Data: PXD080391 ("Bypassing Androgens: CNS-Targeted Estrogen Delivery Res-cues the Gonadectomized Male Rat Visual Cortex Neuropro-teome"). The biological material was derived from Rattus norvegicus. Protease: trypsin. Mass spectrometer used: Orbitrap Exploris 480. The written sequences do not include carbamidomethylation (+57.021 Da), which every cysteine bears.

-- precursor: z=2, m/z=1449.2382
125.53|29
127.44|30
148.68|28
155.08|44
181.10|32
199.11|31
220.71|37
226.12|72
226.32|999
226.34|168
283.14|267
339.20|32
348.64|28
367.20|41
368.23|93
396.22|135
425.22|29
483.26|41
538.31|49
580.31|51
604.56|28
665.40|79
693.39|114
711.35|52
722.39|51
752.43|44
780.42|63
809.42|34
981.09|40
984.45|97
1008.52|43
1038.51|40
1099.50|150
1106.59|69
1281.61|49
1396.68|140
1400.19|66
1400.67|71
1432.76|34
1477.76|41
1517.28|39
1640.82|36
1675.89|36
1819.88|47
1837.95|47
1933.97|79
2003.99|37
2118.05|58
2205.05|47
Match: GPQLPTVSPSPPVMIPTVPHAEYIEGSP (good)
Elemental formula: C132H205N31O40S | Precursor mass error: -2.2 ppm | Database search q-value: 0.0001 | Protein: Microtubule-associated protein 6 (Map6, Q63560) | Protein positions: 925-952 | Measured neutral mass: 2896.462 Da
Fragment annotation: 1099.50 y_10, 1396.68 y_13 +PTV, 1640.82 y_15 +MI, 1933.97 y_18 +PPV, 2118.05 y_20 +PS, 155.08 b_2 +GP, 283.14 b_3 +Q, 396.22 b_4 +L, 693.39 b_7 +PTV, 780.42 b_8 +S, 984.45 y_9-H2O, 1281.61 y_12-H2O, 1008.52 b_20-NH3²⁺, 368.23 a_4, 665.40 a_7, 752.43 a_8, 339.20 PQL internal, 425.22 PPVM internal, 538.31 PPVMI internal, 711.35 PHAEYI internal